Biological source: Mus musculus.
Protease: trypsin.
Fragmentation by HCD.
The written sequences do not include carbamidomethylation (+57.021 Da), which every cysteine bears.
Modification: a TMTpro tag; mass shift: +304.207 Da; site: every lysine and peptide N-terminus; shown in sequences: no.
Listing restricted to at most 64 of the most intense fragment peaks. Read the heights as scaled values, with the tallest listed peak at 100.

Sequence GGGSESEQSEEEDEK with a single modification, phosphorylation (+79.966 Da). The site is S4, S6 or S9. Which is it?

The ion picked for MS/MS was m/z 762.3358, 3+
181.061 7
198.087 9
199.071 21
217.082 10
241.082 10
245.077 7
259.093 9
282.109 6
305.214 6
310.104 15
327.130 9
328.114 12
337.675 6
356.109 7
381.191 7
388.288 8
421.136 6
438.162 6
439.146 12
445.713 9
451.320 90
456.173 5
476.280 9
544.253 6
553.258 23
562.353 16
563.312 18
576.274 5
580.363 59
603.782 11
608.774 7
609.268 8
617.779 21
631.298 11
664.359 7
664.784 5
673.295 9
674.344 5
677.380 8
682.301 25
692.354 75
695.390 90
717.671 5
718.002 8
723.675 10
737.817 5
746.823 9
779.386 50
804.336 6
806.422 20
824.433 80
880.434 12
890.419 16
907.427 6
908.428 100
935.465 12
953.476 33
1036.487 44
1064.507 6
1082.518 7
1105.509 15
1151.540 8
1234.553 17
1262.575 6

Supporting ion data: b_6 at 779.386, b_7 at 908.428 and b_8 at 1036.487. Fit: S9, not S6. Agreement with b_5 at 692.354, b_6 at 779.386 and b_7 at 908.428 is found for S9 but not for S4. The modification lies on S9, hence GGGSESEQS[Phospho]EEEDEK.

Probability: 0.99
Peaks accounted for: 199.071: int SE-H2O, 217.082: int SE, 241.082: int EE-H2O, 245.077: int ED, 259.093: int EE, 305.214: intact tag, 451.320: y_1, 476.280: b_3, 562.353: y_2-H2O, 563.312: b_4, 576.274: y_7-H3PO4²⁺, 580.363: y_2, 664.359: a_5, 674.344: b_5-H2O, 677.380: y_3-H2O, 692.354: b_5, 695.390: y_3, 779.386: b_6, 806.422: y_4-H2O, 824.433: y_4, 880.434: a_7, 890.419: b_7-H2O, 908.428: b_7, 935.465: y_5-H2O, 953.476: y_5, 1036.487: b_8, 1064.507: y_6-H2O, 1082.518: y_6, 1105.509: b_9-H3PO4, 1151.540: y_7-H3PO4, 1234.553: b_10-H3PO4